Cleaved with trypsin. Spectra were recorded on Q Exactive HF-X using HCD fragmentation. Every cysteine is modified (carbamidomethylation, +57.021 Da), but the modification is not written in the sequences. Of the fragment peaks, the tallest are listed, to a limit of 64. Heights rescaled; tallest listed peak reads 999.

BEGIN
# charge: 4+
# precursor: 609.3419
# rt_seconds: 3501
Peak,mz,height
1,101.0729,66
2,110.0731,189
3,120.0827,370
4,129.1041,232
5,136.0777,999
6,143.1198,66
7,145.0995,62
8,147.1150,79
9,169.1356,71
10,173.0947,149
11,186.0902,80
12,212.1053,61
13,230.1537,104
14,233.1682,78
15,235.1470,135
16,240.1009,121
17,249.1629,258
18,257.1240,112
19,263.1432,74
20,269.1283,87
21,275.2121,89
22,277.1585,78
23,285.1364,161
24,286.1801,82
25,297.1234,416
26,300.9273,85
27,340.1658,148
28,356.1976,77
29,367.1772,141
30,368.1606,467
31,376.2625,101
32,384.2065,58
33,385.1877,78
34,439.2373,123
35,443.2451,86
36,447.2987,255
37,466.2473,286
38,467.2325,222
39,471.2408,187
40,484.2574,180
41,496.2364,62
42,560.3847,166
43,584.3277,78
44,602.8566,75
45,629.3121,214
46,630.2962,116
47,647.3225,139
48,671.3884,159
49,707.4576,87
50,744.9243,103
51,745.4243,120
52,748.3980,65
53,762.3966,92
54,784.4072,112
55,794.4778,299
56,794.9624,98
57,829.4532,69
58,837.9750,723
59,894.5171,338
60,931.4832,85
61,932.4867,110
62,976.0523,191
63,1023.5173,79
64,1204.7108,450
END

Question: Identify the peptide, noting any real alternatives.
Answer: QGAGAVYLSVFHPDVVSFLATKK - 99%

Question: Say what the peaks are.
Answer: immonium Y at 136.0777, y15^2+ at 837.9750, b5-NH3 at 368.1606, y11 at 1204.7108, b4-NH3 at 297.1234, immonium F at 120.0827, y16^2+ at 894.5171, b6-H2O at 466.2473, internal-YL-CO at 249.1629, y4 at 447.2987, y1-H2O at 129.1041, b6-NH3 at 467.2325, b7-H2O at 629.3121, y17^2+ at 976.0523, immonium H at 110.0731, internal-SVFH at 471.2408, b6 at 484.2574, y5 at 560.3847, internal-FH at 285.1364, y12^2+ at 671.3884, internal-AT at 173.0947, b5-H2O at 367.1772, b7 at 647.3225, internal-VY-CO at 235.1470, b3-NH3 at 240.1009, y13^2+ M+1 at 745.4243, b7-NH3 at 630.2962, internal-TK at 230.1537, y13^2+ at 744.9243, y3 at 376.2625, b15-H2O^2+ at 762.3966, y2 at 275.2121, y6 at 707.4576, internal-VVS at 286.1801, b2 at 186.0902, y1 at 147.1150, b5 at 385.1877, internal-YL at 277.1585, y11^2+ at 602.8566, internal-VY at 263.1432, y15-NH3^2+ at 829.4532, a1 at 101.0729, internal-AT-CO at 145.0995, internal-VFH at 384.2065